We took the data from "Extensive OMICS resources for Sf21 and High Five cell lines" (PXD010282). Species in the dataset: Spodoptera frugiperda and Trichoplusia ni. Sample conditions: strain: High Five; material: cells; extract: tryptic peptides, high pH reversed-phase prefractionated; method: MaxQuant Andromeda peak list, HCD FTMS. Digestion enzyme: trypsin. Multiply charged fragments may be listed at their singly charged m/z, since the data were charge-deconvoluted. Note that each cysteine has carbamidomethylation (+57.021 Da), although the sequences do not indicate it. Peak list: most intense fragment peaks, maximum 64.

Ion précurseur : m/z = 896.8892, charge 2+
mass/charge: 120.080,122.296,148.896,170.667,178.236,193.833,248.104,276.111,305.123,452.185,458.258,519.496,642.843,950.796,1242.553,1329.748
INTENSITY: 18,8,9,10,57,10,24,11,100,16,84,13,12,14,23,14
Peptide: (+43.01)-GFGFVEFDDYDPVDK (toss-up, 40%)
Labelled peaks: [(458.258, "y4"), (248.104, "b2"), (305.123, "b3"), (452.185, "b4"), (120.080, "Imm-F")]